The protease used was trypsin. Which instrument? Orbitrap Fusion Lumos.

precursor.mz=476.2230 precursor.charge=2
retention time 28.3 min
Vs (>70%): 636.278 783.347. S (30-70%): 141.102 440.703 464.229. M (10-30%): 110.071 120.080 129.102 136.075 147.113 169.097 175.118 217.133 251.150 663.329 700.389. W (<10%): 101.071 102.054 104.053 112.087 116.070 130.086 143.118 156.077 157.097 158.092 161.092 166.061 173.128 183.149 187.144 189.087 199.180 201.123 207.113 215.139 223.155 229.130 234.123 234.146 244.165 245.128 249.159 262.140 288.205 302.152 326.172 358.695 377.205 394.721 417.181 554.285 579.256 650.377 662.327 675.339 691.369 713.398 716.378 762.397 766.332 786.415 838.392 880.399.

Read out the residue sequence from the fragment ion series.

Precursor (2+) at m/z 476.2230: neutral mass 950.431 Da.

y series read C-terminus first; origin at water plus a proton (19.018):
y1 175.118: +156.100 = R
y 464.229: +289.111 = a gap of unknown composition
y 579.256: +115.027 = maybe D
y 636.278: +57.022 = G
y 783.347: +147.069 = F
y 880.399: +97.052 = P
Delta mass, final y ion to intact peptide (MH+): 71.04 = A

Sequence with mass gaps: APFG<gap 115.027><gap 289.111>R.

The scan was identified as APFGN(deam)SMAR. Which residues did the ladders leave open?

115.027 = N(deam) (calculated 115.027)
289.111 = SMA (calculated 289.110)
The peptide's calculated mass is 950.428 Da.

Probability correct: 99%
Peaks accounted for:
y(7): 783.347
y(6): 636.278
y(8)^2: 440.703
y(4): 464.229
a(2): 141.102
imm(F): 120.080
int(PF-28): 217.133
y(1): 175.118
b(2): 169.097
int(PF): 245.128
y(8): 880.399
y(5): 579.256
y(1)-17: 158.092
int(PFG): 302.152
imm(R-17): 112.087
y(2)-17: 229.130
imm(M): 104.053